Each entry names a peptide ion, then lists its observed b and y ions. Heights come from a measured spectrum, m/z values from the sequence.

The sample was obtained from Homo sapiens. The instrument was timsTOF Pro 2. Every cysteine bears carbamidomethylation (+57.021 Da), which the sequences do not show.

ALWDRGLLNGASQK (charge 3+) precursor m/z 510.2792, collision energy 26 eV
362.203:0.25(y3) 433.241:0.10(y4) 490.262:0.17(y5) 520.288:0.26(b9 2+) 579.815:0.51(y11 2+) 604.305:0.30(y6)
642.336:0.07(b5) 672.855:1.00(y12 2+) 699.357:0.17(b6) 717.389:0.10(y7) 729.397:0.19(y13 2+) 812.441:0.19(b7)
887.495:0.14(y9) 925.525:0.13(b8)

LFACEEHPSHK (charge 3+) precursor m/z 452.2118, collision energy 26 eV
444.189:0.39(b7 2+) 468.257:0.73(y4) 512.219:0.99(y8 2+) 547.738:0.87(y9 2+) 605.315:1.00(y5) 621.270:0.26(b5)
621.272:0.65(y10 2+) 734.358:0.61(y6) 863.401:0.76(y7)

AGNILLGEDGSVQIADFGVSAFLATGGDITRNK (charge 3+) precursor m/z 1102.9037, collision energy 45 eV
356.193:0.58(b4) 469.277:0.60(b5) 573.317:0.75(y11 2+) 582.361:0.47(b6) 639.382:0.58(b7) 646.852:0.63(y12 2+)
768.425:0.55(b8) 860.458:0.66(y8) 877.465:0.52(y17 2+) 961.506:0.31(y9) 1091.069:0.52(y21 2+) 1140.603:0.52(y22 2+)
1184.119:0.44(y23 2+) 1212.630:0.34(y24 2+) 1254.632:0.27(b13) 1270.143:1.00(y25 2+) 1334.664:0.86(y26 2+) 1363.175:0.39(y27 2+)
1363.733:0.85(y13) 1419.717:0.33(y28 2+)

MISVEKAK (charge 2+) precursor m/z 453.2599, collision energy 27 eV
218.150:0.42(y2) 332.164:0.51(b3) 346.245:0.29(y3) 475.287:0.31(y4) 574.356:0.13(y5) 661.388:1.00(y6)
774.472:0.25(y7)

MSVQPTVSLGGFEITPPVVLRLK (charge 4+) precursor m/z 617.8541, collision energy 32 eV
219.080:0.06(b2) 318.148:0.16(b3) 412.789:0.62(y7 2+) 416.298:0.11(y3) 446.207:0.36(b4) 461.316:1.00(y8 2+)
511.840:0.28(y9 2+) 529.382:0.11(y4) 543.260:0.12(b5) 568.382:0.22(y10 2+) 628.450:0.25(y5) 632.903:0.42(y11 2+)
644.307:0.15(b6) 706.437:0.34(y12 2+) 727.519:0.09(y6) 734.948:0.15(y13 2+) 743.376:0.15(b7) 763.459:0.37(y14 2+)
820.001:0.05(y15 2+) 824.572:0.43(y7) 830.408:0.19(b8) 863.517:0.12(y16 2+) 913.051:0.18(y17 2+) 921.624:0.79(y8)
943.492:0.12(b9) 1012.101:0.21(y19 2+) 1022.672:0.25(y9) 1057.535:0.13(b11) 1135.756:0.10(y10) 1204.603:0.09(b12)
1264.799:0.11(y11)

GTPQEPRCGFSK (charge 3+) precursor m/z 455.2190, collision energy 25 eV
234.145:0.24(y2) 426.213:0.98(y7 2+) 554.764:0.36(y9 2+) 598.265:0.49(y5) 603.290:1.00(y10 2+) 851.419:0.47(y7)
980.462:0.14(y8) 1108.520:0.38(y9)

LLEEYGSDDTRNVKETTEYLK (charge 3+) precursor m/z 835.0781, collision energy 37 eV
260.197:1.00(y2) 356.218:0.56(b3) 423.260:0.67(y3) 485.261:0.65(b4) 648.324:0.74(b5) 653.350:0.54(y5)
705.345:0.38(b6) 741.402:0.52(y12 2+) 798.915:0.85(y13 2+) 883.441:0.51(y7) 899.945:0.84(y15 2+) 928.455:0.34(y16 2+)
1009.987:0.97(y17 2+) 1074.508:0.30(y18 2+) 1122.519:0.34(b19 2+) 1139.030:0.60(y19 2+) 1195.572:0.42(y20 2+) 1393.623:0.41(b12)

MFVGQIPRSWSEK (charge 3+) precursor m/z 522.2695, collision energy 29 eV
279.116:0.34(b2) 445.230:0.22(y7 2+) 501.772:0.17(y8 2+) 549.267:0.45(y4) 565.801:0.65(y9 2+) 594.312:0.59(y10 2+)
636.299:0.46(y5) 643.846:1.00(y11 2+) 645.327:0.30(b11 2+) 709.848:0.57(b12 2+) 717.380:0.45(y12 2+) 792.400:0.06(y6)
889.453:0.71(y7) 1002.537:0.40(y8) 1187.617:0.17(y10)

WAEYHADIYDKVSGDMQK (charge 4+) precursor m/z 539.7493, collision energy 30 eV
406.212:0.22(y3) 446.731:0.28(y8 2+) 504.245:0.49(y9 2+) 521.239:0.30(y4) 578.260:0.25(y5) 585.777:0.37(y10 2+)
642.319:0.19(y11 2+) 665.292:1.00(y6) 687.289:0.16(b5) 696.815:0.49(b11 2+) 699.832:0.20(y12 2+) 735.351:0.48(y13 2+)
746.349:0.42(b12 2+) 764.361:0.43(y7) 803.880:0.37(y14 2+) 873.353:0.24(b7) 885.412:0.31(y15 2+) 892.456:0.37(y8)
941.409:0.31(b16 2+) 986.437:0.09(b8) 1149.500:0.22(b9) 1170.546:0.38(y10) 1264.527:0.30(b10)

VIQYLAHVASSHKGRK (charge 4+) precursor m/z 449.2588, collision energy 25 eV
147.113:0.04(y1) 360.235:0.72(y3) 435.749:0.48(y8 2+) 488.330:0.39(y4) 553.812:1.00(y10 2+) 589.331:0.83(y11 2+)
617.366:0.50(b5) 645.873:0.58(y12 2+) 727.405:0.51(y13 2+) 791.434:0.45(y14 2+) 799.453:0.47(y7) 870.490:0.30(y8)
969.559:0.42(y9)

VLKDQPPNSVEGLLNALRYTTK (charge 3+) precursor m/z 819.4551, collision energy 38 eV
349.208:0.38(y3) 456.282:0.46(b4) 512.271:0.31(y4) 539.798:0.36(b10 2+) 584.340:0.35(b5) 596.856:0.26(y10 2+)
625.367:0.37(y11 2+) 632.830:0.27(b12 2+) 668.373:0.24(y5) 681.393:0.23(b6) 689.888:0.33(y12 2+) 781.457:0.15(y6)
802.936:0.15(b15 2+) 839.960:0.21(y15 2+) 852.494:0.12(y7) 888.486:0.25(y16 2+) 892.489:0.24(b8) 937.013:1.00(y17 2+)
966.537:0.24(y8) 973.047:0.19(b18 2+) 1001.042:0.20(y18 2+) 1058.555:0.30(y19 2+) 1078.589:0.05(b10) 1079.621:0.23(y9)
1105.102:0.02(b20 2+) 1122.603:0.21(y20 2+) 1155.626:0.19(b21 2+) 1192.705:0.04(y10) 1249.726:0.19(y11) 1264.653:0.13(b12)

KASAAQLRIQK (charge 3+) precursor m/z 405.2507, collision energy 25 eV
388.255:0.27(y3) 393.253:0.54(y6 2+) 413.748:0.35(b8 2+) 428.772:0.22(y7 2+) 429.246:0.45(b5) 464.290:0.35(y8 2+)
507.806:0.15(y9 2+) 534.320:1.00(b10 2+) 543.325:0.75(y10 2+) 544.357:0.20(y4) 657.441:0.29(y5) 670.388:0.33(b7)
785.499:0.48(y6) 856.536:0.98(y7) 927.573:0.27(y8) 939.573:0.22(b9) 1014.605:0.27(y9)

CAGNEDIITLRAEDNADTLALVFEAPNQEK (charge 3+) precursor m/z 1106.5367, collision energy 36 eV
232.075:0.29(b2) 403.139:0.29(b4) 404.214:0.14(y3) 532.182:0.23(b5) 615.310:1.00(y5) 647.209:0.23(b6)
686.347:0.41(y6) 815.389:0.54(y7) 872.402:0.24(b16 2+) 873.377:0.31(b8) 962.458:0.32(y8) 980.439:0.25(b18 2+)
1036.981:0.12(b19 2+) 1038.000:0.36(y19 2+) 1061.526:0.13(y9) 1072.500:0.21(b20 2+) 1129.042:0.22(b21 2+) 1174.610:0.15(y10)
1178.576:0.18(b22 2+) 1223.116:0.27(y22 2+) 1243.610:0.14(b11) 1245.647:0.15(y11) 1252.110:0.32(b23 2+) 1316.632:0.23(b24 2+)
1352.150:0.22(b25 2+) 1400.677:0.20(b26 2+) 1586.249:0.17(b29 2+)

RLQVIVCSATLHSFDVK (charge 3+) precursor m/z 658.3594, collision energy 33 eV
246.181:1.00(y2) 305.705:0.64(b5 2+) 366.687:0.44(y6 2+) 398.251:0.43(b3) 435.255:0.80(b7 2+) 473.753:0.46(y8 2+)
478.771:0.74(b8 2+) 497.319:0.57(b4) 508.277:0.43(y4) 509.272:0.43(y9 2+) 552.788:0.58(y10 2+) 595.309:0.36(y5)
610.404:0.50(b5) 632.803:0.67(y11 2+) 682.337:0.51(y12 2+) 689.885:0.68(b12 2+) 709.472:0.72(b6) 732.367:0.45(y6)
733.401:0.37(b13 2+) 806.935:0.58(b14 2+) 845.452:0.55(y7) 864.448:0.83(b15 2+) 869.503:0.26(b7) 913.983:0.64(b16 2+)
946.499:0.48(y8) 956.535:0.57(b8) 1017.536:0.50(y9) 1027.572:0.42(b9) 1104.568:0.41(y10) 1128.619:0.34(b10)
1241.703:0.46(b11) 1264.599:0.36(y11) 1363.667:0.24(y12)